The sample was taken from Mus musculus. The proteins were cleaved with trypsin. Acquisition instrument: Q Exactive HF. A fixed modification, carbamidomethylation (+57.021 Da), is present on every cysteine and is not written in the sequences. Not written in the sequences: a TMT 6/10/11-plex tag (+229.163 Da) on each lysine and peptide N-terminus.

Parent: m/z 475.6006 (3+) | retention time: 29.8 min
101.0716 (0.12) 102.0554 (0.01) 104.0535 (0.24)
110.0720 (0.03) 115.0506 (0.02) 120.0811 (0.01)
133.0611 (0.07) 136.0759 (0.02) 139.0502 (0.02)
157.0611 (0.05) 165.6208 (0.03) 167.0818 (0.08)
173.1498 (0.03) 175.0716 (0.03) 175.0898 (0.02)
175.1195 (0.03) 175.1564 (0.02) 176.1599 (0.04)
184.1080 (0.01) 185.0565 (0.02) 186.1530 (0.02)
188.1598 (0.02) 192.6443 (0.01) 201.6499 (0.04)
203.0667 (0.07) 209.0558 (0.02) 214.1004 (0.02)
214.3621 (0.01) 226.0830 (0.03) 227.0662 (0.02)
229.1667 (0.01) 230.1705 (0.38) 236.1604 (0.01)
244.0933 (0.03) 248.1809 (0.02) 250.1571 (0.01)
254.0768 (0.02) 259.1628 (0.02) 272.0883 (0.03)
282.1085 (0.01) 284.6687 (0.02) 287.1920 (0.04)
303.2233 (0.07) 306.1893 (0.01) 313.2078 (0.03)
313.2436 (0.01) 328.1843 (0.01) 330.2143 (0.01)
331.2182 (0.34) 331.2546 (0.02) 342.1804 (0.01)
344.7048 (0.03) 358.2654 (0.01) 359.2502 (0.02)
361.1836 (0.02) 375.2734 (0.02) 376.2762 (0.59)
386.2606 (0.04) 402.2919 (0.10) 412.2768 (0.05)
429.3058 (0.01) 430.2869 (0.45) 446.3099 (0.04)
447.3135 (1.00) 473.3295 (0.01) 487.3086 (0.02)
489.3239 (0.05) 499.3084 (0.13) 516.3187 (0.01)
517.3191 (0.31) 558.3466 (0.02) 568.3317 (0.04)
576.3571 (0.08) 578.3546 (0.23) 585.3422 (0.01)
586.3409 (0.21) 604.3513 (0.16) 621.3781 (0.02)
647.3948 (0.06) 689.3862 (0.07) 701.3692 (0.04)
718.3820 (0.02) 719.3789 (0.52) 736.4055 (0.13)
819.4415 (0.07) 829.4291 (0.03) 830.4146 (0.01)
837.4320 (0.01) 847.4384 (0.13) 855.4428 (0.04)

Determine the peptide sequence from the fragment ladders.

At charge 3+, a precursor m/z of 475.6006 gives a neutral mass of 1423.780 Da.

Reading the y ions from the C-terminus, with water plus a proton (19.018) as the start:
y1 376.2762: +357.2584 = K(+229.16)
y2 447.3135: +71.0373 = A
y3 578.3546: +131.0411 = M
Remainder from the last y ion to MH+: 846.43 = an unread stretch

Starting from a proton (1.007), the b series reads from the N-terminus:
b1 331.2182: +330.2109 = T with the terminal +229.16
b2 430.2869: +99.0687 = V
b3 517.3191: +87.0322 = S
b4 604.3513: +87.0322 = S
b5 719.3789: +115.0276 = D
b6 847.4384: +128.0595 = Q
Going from the last b ion to the whole peptide (MH+ minus water): 559.34 = an unread stretch

Record: peptide TVSSDQMAK, matched; mass 1423.775 Da, calculated.

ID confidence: secure, 99%
Peak assignments: immonium Q at 101.0716; immonium M at 104.0535; internal SS-H2O at 157.0611; internal SS at 175.0716; internal SD-H2O at 185.0565; internal SD at 203.0667; cleaved tag at 230.1705; internal DQ at 244.0933; a1 at 303.2233; b1 at 331.2182; y1-H2O at 358.2654; y1-NH3 at 359.2502; y1 at 376.2762; a2 at 402.2919; b2-H2O at 412.2768; y2-H2O at 429.3058; b2 at 430.2869; y2 at 447.3135; a3 at 489.3239; b3-H2O at 499.3084; b3 at 517.3191; a4 at 576.3571; y3 at 578.3546; b4-H2O at 586.3409; b4 at 604.3513; y4-NH3 at 689.3862; b5-H2O at 701.3692; b5 at 719.3789; a6 at 819.4415; b6-H2O at 829.4291; b6-NH3 at 830.4146; b6 at 847.4384